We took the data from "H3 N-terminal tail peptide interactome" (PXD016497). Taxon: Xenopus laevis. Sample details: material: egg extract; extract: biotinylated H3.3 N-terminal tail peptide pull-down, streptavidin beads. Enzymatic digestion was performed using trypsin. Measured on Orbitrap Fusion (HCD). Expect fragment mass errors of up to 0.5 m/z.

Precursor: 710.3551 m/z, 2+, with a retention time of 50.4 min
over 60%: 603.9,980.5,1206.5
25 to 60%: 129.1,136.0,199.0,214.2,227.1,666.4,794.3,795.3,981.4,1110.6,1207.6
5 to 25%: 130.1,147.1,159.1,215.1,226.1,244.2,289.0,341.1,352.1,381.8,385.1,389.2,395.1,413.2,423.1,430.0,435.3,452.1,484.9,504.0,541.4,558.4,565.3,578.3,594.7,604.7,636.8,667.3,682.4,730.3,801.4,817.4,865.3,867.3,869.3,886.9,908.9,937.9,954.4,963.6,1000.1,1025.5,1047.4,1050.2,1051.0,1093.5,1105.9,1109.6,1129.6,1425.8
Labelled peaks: 980.5 is y8 | 603.9 is y10++ | 1206.5 is y10 | 794.3 is y7 | 981.4 is y8 M+1 | 1207.6 is y10 M+1 | 666.4 is y6 | 136.0 is imm. Y | 214.2 is b2 | 795.3 is y7 M+1 | 1109.6 is y9 | 565.3 is y5 | 159.1 is imm. W | 289.0 is y3 | 667.3 is y6 M+1 | 452.1 is y4 | 435.3 is y4-NH3
Top candidate: VNPEWQTLYGGR
Chance of being right: 0.99
Molecular formula: C64H94N18O19
Monoisotopic mass: 1418.6943 Da
Precursor neutral mass: 1418.696 Da